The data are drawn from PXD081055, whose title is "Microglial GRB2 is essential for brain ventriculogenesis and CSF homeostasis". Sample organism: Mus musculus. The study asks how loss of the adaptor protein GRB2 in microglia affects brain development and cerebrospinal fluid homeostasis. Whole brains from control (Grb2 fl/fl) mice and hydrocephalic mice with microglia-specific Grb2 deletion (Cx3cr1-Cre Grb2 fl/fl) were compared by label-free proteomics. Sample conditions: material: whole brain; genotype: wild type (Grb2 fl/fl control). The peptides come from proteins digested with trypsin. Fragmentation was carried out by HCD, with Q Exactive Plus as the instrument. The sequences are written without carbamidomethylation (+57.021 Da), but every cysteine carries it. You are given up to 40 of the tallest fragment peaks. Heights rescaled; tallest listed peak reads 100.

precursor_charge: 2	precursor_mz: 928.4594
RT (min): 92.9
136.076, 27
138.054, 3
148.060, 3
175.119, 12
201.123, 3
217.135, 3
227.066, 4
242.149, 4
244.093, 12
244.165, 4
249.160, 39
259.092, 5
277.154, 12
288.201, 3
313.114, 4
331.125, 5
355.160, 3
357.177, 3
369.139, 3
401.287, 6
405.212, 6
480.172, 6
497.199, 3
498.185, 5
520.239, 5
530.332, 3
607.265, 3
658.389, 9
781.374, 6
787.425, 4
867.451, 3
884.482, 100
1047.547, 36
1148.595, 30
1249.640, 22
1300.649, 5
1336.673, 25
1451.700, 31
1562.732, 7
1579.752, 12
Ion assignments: 175.119 = y1 +R, 288.201 = y2 +L, 401.287 = y3 +L, 530.332 = y4 +E, 658.389 = y5 +Q, 787.425 = y6 +E, 884.482 = y7 +P, 1047.547 = y8 +Y, 1148.595 = y9 +T, 1249.640 = y10 +T, 1336.673 = y11 +S, 1451.700 = y12 +D, 1579.752 = y13 +Q, 277.154 = b2 +YI, 405.212 = b3 +Q, 520.239 = b4 +D, 607.265 = b5 +S, 867.451 = y7-NH3, 1562.732 = y13-NH3, 781.374 = y13-H2O++, 249.160 = a2, 242.149 = internal-IQ, 244.093 = internal-QD, 313.114 = internal-QDS-H2O, 331.125 = internal-QDS, 355.160 = internal-PEQ, 357.177 = internal-IQD, 136.076 = imm Y
Matches:
1) YIQDSTTYPEQELLR [confident, 99%]
Calculated mass: 1854.9000 Da
Error: +2.3 ppm
Share of listed intensity explained: 90%
Bond coverage: 13 of 14
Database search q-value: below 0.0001
Organism: Mus musculus
Precursor neutral mass: 1854.904 Da